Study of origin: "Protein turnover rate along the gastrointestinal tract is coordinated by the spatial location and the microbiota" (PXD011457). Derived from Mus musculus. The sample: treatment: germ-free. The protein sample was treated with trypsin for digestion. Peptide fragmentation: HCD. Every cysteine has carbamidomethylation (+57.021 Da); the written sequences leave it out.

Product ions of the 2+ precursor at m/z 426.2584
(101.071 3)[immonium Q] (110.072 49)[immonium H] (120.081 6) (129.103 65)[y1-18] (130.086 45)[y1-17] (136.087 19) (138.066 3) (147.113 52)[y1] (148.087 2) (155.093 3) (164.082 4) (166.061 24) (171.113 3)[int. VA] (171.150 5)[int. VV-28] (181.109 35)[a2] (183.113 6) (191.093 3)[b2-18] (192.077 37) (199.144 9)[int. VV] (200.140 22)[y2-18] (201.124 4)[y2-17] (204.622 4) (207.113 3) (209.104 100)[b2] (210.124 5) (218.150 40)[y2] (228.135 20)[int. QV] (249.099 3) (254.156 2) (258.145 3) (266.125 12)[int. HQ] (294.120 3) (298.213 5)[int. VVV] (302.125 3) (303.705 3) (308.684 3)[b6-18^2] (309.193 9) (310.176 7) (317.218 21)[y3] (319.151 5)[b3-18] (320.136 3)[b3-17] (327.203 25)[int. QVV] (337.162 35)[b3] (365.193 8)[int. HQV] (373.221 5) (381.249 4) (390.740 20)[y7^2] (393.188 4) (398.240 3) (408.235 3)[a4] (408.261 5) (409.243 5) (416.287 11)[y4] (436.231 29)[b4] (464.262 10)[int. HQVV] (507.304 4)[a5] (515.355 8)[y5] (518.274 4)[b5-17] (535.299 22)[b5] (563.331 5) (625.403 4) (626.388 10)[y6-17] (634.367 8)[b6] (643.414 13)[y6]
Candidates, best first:
1) AHQVVVAK (0.99)
Modifications: none
Elemental formula: C38H66N12O10
Calculated monoisotopic mass: 850.5025 Da
Error: -0.3 ppm
Share of listed intensity explained: 79%
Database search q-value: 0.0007
Source protein: WD repeat-containing protein 1 (Wdr1, O88342)
Residues: 58-65
Taxon: Mus musculus
Measured neutral mass: 850.502 Da